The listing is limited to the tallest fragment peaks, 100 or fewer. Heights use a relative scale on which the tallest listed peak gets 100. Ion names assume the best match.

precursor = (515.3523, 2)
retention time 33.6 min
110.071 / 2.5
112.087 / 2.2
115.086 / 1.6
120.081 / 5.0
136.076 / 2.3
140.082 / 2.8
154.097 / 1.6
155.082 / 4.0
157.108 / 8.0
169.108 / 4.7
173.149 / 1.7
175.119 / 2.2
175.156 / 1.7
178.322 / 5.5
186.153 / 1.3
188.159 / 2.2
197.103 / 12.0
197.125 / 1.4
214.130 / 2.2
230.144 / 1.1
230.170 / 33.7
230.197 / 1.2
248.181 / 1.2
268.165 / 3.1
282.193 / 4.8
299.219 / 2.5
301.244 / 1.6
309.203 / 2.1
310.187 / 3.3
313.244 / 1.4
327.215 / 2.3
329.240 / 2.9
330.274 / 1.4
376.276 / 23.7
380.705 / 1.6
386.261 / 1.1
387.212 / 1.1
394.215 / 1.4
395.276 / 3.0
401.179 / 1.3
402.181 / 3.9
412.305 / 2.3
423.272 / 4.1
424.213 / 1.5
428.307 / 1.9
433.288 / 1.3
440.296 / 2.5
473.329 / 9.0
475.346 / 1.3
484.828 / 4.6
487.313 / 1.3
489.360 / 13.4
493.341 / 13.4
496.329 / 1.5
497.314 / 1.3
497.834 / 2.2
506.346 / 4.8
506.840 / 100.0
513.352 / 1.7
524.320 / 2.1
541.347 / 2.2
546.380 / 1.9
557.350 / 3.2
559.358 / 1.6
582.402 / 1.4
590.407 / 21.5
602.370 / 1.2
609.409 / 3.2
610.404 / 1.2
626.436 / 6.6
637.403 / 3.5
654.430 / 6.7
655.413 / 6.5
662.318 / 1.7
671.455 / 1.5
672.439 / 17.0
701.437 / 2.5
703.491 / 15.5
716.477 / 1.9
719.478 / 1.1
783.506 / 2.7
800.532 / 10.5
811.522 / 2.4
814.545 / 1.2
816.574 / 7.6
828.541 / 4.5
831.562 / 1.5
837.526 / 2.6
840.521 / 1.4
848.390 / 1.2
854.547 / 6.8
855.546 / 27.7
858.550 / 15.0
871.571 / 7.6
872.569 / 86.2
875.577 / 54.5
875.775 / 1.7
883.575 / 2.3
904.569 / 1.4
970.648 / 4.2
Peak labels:
506.840  prec-17^2
230.170  intact tag
376.276  y1
590.407  y3
703.491  y4
489.360  y2
197.103  b2-17
816.574  y5
654.430  b6
626.436  a6
506.346  prec-18^2
423.272  b4-17
637.403  b6-17
310.187  b3-17
299.219  a3
440.296  b4
412.305  a4
327.215  b3
214.130  b2
112.087  Imm-R-17
541.347  b5
524.320  b5-17
309.203  b3-18
513.352  a5
Sequence: RGILTLK(+229.16)
Probability correct: 95%
Other candidates: n/a
Modified residues: a TMT 6/10/11-plex tag on K7
Elemental formula: C44[13C]4H89N12[15N]O11
Calculated monoisotopic mass: 1028.6909 Da
Matched intensity: 41%
Bond coverage: 5 of 6
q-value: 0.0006
Precursor neutral mass: 1028.690 Da
Residues the ladder does not order: R1-G2

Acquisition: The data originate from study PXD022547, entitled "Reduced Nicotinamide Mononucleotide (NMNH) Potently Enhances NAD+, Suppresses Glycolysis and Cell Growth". The sample material stems from Homo sapiens. Conditions of this sample: material: cultured cells. Proteolytic enzyme: trypsin. Fragmentation by HCD; spectra measured on Orbitrap Fusion Lumos.